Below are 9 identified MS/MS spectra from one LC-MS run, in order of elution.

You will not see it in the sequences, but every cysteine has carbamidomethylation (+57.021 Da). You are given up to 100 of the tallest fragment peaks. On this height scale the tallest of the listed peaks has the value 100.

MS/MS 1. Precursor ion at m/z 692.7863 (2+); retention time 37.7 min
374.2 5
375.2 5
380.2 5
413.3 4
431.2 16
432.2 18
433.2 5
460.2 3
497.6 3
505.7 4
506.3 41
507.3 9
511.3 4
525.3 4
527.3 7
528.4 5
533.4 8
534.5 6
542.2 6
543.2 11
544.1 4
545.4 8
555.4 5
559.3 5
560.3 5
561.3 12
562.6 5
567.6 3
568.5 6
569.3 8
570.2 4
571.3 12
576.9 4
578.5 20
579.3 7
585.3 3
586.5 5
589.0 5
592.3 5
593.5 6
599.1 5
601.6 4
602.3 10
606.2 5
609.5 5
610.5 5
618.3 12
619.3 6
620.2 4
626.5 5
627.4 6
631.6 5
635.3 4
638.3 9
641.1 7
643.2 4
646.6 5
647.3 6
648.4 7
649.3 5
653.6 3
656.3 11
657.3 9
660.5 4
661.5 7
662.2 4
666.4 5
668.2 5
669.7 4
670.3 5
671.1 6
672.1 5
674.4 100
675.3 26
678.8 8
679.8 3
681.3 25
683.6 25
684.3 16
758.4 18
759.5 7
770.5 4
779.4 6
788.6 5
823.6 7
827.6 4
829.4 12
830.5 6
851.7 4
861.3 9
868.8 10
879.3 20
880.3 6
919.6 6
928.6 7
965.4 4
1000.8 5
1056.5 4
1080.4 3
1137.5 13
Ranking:
#1 SCGN[Deamidated]GECIPRAY - secure, 98%
Annotation: 506.3 = y4, 683.6 = p-H2O++, 879.3 = b8, 1137.5 = y10, 602.3 = y5-NH3 or b11++, 861.3 = b8-H2O, 507.3 = y4 13C, 779.4 = y6, 880.3 = b8 13C, 606.2 = b6, 965.4 = y8, 460.2 = b5-NH3, 1080.4 = y9

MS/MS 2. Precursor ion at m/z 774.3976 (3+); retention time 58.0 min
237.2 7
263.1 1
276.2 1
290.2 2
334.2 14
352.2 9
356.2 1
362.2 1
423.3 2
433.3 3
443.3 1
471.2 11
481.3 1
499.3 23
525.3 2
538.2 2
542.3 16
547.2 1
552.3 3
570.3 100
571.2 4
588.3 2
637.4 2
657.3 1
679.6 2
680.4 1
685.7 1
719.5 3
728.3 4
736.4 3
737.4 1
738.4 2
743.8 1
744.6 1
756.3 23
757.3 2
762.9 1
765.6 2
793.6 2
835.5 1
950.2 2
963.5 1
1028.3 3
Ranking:
#1 AIEQTIKSGSDEVQVGQQRTF - probable, 90%
Annotation: 756.3 = a7, 499.3 = b10-H2O++, 1028.3 = b19++, 736.4 = y6, 793.6 = b15++, 423.3 = y3, 737.4 = y6 13C

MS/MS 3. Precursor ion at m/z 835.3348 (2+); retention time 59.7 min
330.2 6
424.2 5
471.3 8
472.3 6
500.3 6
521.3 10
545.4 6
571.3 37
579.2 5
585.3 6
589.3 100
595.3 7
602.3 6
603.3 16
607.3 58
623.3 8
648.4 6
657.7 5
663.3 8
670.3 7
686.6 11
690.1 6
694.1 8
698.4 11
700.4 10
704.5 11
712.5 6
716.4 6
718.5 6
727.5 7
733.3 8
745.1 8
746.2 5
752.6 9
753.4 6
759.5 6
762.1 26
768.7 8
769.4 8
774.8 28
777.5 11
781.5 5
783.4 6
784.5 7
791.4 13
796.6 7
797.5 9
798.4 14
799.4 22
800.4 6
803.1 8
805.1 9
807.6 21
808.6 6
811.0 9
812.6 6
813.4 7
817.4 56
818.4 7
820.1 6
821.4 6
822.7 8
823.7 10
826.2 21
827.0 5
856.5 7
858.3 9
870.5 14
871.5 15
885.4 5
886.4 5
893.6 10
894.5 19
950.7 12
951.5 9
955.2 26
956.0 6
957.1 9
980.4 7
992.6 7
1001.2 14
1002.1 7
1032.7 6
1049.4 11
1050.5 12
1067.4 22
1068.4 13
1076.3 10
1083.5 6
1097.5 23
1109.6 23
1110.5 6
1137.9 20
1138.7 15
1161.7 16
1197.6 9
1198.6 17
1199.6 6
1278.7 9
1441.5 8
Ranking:
#1 CAGASGVSSCMGDSGGPL - probable, 90%
Annotation: 1067.4 = y11, 826.2 = p-H2O++, 603.3 = b7, 1050.5 = b11-H2O, 777.5 = b9, 1049.4 = y11-H2O, 893.6 = y9, 733.3 = y8, 1441.5 = b16, 980.4 = y10, 545.4 = y6, 585.3 = b7-H2O, 602.3 = y7

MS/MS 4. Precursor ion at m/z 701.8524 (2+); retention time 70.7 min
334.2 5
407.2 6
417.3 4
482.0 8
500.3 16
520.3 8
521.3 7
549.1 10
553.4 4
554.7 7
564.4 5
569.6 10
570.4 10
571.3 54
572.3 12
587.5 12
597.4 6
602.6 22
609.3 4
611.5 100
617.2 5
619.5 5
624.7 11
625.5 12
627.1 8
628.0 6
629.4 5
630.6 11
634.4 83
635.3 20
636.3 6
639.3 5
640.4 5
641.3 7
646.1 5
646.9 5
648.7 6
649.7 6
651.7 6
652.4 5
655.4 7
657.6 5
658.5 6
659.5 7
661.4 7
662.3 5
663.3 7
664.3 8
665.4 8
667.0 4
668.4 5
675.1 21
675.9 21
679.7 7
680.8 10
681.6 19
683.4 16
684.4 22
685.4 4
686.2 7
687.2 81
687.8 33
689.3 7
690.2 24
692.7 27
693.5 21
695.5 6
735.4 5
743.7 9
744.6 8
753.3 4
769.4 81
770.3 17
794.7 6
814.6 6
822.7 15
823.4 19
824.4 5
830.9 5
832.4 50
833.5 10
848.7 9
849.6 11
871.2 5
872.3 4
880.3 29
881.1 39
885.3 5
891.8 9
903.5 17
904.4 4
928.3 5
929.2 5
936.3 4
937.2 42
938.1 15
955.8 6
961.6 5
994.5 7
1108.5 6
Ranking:
#1 N[Deamidated]RDLAPTPGANLY - probable, 95%
Annotation: 611.5 = b12++, 634.4 = y6, 769.4 = b7, 571.3 = b5, 832.4 = y8, 635.3 = y6 13C, 770.3 = b7 13C, 903.5 = y9, 500.3 = b4, 572.3 = b5 13C, 833.5 = y8 13C, 520.3 = y5-NH3, 994.5 = b10, 1108.5 = b11, 668.4 = b6, 735.4 = y7, 640.4 = a6, 553.4 = b5-H2O, 904.4 = y9 13C

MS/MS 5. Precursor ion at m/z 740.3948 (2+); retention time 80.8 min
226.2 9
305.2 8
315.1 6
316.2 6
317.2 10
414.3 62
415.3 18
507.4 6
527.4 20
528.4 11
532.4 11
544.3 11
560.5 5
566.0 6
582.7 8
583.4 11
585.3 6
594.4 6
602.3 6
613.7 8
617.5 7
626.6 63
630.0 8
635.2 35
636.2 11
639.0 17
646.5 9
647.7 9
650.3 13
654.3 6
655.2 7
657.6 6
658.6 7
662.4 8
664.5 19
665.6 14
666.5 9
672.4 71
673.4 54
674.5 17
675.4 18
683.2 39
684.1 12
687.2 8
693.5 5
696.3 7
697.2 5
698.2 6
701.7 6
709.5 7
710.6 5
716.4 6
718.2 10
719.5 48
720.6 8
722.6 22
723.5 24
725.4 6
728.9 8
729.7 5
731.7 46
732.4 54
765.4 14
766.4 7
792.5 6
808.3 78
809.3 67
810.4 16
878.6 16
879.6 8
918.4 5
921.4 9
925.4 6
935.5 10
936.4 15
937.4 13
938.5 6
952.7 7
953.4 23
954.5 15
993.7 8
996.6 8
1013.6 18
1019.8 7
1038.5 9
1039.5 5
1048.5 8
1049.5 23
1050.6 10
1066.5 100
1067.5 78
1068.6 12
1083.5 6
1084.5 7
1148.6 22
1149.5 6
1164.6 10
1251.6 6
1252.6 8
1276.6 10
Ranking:
#1 DLSGNN[Deamidated]LTHLPKGL - probable, 85%
#2 DLSGN[Deamidated]NLTHLPKGL - outside chance, 10%
The site of the modification is ambiguous.
Annotation, taking the likeliest candidate: 1066.5 = b10, 1067.5 = b10 13C, 626.6 = y12++, 414.3 = y4, 731.7 = p-H2O++, 683.2 = y13++, 953.4 = b9, 1049.5 = b10-NH3, 527.4 = y5, 664.5 = y6, 415.3 = y4 13C, 878.6 = y8, 954.5 = b9 13C, 936.4 = b9-NH3, 765.4 = y7, 935.5 = b9-H2O, 317.2 = y3, 1164.6 = y11, 1050.6 = b10-NH3 13C, 646.5 = y6-H2O or b12++, 1038.5 = a10, 879.6 = y8 13C, 993.7 = y9, 1048.5 = b10-H2O, 766.4 = y7 13C, 698.2 = b7-NH3, 1251.6 = y12, 585.3 = b6-NH3, 316.2 = b3, 602.3 = b6

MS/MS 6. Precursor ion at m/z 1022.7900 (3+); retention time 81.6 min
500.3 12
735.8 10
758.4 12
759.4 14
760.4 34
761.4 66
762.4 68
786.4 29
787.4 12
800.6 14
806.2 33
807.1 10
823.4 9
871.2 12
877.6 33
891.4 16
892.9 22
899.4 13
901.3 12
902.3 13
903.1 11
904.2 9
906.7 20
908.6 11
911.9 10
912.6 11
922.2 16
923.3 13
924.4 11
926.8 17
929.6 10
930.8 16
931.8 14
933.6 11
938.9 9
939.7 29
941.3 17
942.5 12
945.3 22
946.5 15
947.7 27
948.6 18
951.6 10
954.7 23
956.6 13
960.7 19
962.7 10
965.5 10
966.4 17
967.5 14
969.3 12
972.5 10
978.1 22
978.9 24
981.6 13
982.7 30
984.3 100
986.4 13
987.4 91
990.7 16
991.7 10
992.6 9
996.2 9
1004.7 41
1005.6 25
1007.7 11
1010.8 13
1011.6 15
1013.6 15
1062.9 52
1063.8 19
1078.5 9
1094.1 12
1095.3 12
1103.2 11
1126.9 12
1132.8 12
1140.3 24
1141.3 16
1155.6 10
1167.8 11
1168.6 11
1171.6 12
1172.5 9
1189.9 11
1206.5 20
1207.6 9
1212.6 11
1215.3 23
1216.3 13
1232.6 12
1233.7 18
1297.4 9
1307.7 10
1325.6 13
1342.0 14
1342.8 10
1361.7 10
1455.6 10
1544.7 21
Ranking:
#1 DAREQWPQCPTIKEIRDQGSCGSCW as its M+2 isotope - probable, 95%
Annotation: 1062.9 = b17++, 760.4 = y19+++, 806.2 = b13++, 786.4 = b6, 947.7 = y16++, 1140.3 = y19++, 941.3 = y8, 1011.6 = b8, 1325.6 = y11, 787.4 = b6 13C, 942.5 = y8 13C, 1171.6 = b9, 1126.9 = b18++, 1212.6 = y10, 1361.7 = y22++, 1297.4 = y21++, 1172.5 = b9 13C

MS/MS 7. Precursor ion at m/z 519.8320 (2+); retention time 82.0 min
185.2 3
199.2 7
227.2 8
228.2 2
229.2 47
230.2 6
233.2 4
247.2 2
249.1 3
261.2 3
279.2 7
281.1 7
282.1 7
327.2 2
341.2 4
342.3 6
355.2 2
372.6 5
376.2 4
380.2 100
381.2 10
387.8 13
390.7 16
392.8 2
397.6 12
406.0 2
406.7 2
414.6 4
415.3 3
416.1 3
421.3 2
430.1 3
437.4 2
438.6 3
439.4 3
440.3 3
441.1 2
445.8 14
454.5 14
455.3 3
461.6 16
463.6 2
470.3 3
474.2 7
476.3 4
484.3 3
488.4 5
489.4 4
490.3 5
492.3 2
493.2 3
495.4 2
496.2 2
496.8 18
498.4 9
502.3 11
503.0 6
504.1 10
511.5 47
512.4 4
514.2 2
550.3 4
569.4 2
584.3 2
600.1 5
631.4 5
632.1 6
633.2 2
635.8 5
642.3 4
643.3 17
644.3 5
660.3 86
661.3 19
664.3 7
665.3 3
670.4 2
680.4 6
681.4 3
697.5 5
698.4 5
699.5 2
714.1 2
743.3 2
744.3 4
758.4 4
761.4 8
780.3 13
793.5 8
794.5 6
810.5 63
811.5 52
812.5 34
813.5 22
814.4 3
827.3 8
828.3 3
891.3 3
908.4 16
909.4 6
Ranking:
#1 LLNEKVLPL - secure, 99%
Annotation: 810.5 = b7, 229.2 = y2, 812.5 = y7, 813.5 = y7 13C, 454.5 = b8++ or y8-H2O++, 793.5 = b7-NH3, 227.2 = b2, 199.2 = a2, 342.3 = y3, 697.5 = b6, 341.2 = b3, 470.3 = b4, 569.4 = y5

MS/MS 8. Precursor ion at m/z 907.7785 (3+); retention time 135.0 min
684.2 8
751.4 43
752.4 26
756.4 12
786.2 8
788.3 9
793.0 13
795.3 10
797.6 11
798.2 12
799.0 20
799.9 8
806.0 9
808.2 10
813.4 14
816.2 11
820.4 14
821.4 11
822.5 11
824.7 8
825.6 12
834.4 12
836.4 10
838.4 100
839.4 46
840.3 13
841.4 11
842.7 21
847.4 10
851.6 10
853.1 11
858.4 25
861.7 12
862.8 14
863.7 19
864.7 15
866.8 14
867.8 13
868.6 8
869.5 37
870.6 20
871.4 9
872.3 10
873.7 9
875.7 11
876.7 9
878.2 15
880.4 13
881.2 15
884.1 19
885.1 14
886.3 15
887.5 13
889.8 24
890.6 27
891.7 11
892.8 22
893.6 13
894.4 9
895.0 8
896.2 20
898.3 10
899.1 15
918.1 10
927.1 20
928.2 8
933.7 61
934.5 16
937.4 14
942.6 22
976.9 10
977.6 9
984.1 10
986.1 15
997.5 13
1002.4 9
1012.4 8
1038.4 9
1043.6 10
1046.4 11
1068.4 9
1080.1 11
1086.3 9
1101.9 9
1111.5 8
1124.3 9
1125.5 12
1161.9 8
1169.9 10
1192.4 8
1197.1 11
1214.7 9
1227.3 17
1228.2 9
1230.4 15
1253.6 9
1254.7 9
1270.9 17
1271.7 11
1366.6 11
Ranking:
#1 LADVEDLIQQQISN[Deamidated]DTVSPRASASY - probable, 85%
#2 LADVEDLIQQQ[Deamidated]ISNDTVSPRASASY - outside chance, 10%
The site of the modification is ambiguous.
Annotation, taking the likeliest candidate: 838.4 = y8, 933.7 = b17-H2O++, 839.4 = y8 13C, 751.4 = y7, 869.5 = b8, 752.4 = y7 13C, 942.6 = b17++, 870.6 = b8 13C, 799.0 = y15++, 927.1 = y17++, 1227.3 = b23++, 1270.9 = b24++, 986.1 = b18++, 937.4 = y9, 997.5 = b9, 756.4 = b7, 1125.5 = b10, 1366.6 = b12, 1038.4 = y10, 1253.6 = b11, 1254.7 = b11 13C, 1161.9 = y21++, 684.2 = b12++

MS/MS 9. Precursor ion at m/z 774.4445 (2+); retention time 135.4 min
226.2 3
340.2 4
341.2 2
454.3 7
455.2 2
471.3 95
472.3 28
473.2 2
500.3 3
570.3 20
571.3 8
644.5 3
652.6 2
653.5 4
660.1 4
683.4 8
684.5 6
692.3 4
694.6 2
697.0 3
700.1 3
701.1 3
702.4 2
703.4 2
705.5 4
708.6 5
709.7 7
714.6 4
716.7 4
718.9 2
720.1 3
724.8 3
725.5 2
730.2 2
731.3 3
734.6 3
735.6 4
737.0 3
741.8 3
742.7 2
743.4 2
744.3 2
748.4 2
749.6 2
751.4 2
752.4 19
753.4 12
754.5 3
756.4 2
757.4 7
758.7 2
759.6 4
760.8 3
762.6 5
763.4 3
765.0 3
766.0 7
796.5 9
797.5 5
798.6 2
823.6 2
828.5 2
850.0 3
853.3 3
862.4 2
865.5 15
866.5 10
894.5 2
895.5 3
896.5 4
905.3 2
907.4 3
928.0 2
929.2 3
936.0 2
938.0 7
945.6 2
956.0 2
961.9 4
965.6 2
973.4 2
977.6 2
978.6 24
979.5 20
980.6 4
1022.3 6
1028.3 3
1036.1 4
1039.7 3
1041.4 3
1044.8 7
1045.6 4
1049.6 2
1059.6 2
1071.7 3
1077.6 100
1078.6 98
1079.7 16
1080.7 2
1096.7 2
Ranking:
#1 SHN[Deamidated]LSLVILVPQNL - probable, 90%
Annotation: 1077.6 = b10, 471.3 = y4, 472.3 = y4 13C, 978.6 = b9, 570.3 = y5, 752.4 = b7, 865.5 = b8, 753.4 = b7 13C, 866.5 = b8 13C, 796.5 = y7, 683.4 = y6, 571.3 = y5 13C, 454.3 = y4-NH3, 797.5 = y7 13C, 340.2 = b3, 895.5 = y8, 1059.6 = b10-H2O, 455.2 = y4-NH3 13C

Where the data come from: The sample analysed here came from Homo sapiens. Conditions of this sample: method: Orbitrap Fusion Lumos, chymotrypsin digest, CID. Proteins were digested with chymotrypsin. Precursors were fragmented using CID. The fragment scans are low resolution (about ±0.5 m/z).